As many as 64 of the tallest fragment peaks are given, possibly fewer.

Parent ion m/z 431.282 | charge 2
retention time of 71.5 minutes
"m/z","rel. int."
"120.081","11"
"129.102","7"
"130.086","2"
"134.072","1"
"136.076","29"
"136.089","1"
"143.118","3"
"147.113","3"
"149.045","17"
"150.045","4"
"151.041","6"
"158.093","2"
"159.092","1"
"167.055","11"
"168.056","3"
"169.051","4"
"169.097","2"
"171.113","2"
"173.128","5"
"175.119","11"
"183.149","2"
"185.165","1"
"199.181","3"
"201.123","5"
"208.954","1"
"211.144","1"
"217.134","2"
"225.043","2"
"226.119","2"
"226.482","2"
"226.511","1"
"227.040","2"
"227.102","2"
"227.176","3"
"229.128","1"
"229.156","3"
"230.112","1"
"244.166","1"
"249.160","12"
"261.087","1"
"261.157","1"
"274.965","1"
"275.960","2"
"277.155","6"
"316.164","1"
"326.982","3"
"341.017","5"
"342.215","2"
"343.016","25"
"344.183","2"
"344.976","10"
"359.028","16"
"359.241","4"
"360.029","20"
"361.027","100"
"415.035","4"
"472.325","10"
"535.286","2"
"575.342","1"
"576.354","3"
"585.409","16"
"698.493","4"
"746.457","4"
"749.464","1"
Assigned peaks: 175.119: y1 +R, 359.241: y3 +LA, 472.325: y4 +L, 585.409: y5 +I, 698.493: y6 +L, 277.155: b2 +YL, 158.093: y1-NH3, 229.128: y2-NH3, 342.215: y3-NH3, 249.160: a2, 136.076: imm. Y
Candidates, best first:
1. YLILLAR: 99%
Molecular formula: C42H72N10O9
Theoretical neutral mass: 860.5484 Da
Intensity explained: 23%
Observed mass: 860.549 Da
Stretches of unproven order: L5-A6

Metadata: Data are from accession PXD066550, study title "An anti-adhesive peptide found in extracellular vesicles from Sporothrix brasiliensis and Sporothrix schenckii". The specimen is from Sporothrix sp. Proteolysis: trypsin. The peptide ions were fragmented by HCD; the mass spectrometer was Orbitrap Exploris 480.